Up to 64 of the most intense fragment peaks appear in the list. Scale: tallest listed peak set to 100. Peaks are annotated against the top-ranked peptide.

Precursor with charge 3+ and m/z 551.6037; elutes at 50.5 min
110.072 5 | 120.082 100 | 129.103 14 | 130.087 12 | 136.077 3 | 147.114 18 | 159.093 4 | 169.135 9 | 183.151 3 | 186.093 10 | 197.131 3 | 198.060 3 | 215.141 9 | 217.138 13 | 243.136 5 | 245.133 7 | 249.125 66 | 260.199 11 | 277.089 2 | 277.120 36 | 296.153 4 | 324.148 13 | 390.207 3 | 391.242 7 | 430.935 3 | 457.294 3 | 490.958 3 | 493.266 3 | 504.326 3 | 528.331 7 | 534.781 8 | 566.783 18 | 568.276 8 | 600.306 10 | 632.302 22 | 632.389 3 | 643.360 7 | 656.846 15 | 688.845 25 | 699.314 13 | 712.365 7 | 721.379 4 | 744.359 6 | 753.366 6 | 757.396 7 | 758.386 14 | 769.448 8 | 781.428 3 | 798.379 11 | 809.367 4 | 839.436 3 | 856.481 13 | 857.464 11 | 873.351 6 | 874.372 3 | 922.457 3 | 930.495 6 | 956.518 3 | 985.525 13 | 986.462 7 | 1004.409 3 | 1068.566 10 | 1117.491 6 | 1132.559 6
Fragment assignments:
- 147.11: y1
- 260.20: y2
- 391.24: y3
- 504.33: y4
- 632.39: y5
- 769.45: y6
- 856.48: y7
- 985.53: y8
- 493.27: y8^2
- 1132.56: y9
- 566.78: y9^2
- 632.30: y10^2
- 688.85: y11^2
- 753.37: y12^2
- 277.12: b2
- 390.21: b3
- 129.10: y1-H2O
- 130.09: y1-NH3
- 1068.57: y9-CH4SO
- 534.78: y9-CH4SO^2
- 600.31: y10-CH4SO^2
- 656.85: y11-CH4SO^2
- 744.36: y12-H2O^2
- 249.13: a2
- 215.14: int(EL-CO)
- 217.14: int(LM-CO)
- 243.14: int(EL)
- 245.13: int(LM)
- 277.09: int(M[Oxidation]E)
- 110.07: H immonium
- 120.08: F immonium
Match: FELMM[Oxidation]ESHQLMIK (0.99)
Mods: oxidation on M5 | Molecular formula: C72H117N17O21S3 | Monoisotopic mass: 1651.7772 Da | Intensity explained: 71% | Backbone bonds with an ion: 12 of 12 | Taxon: Homo sapiens | Order taken from the database: none

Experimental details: Organism(s): Homo sapiens. The proteins had been digested by trypsin. Ions fragmented via HCD.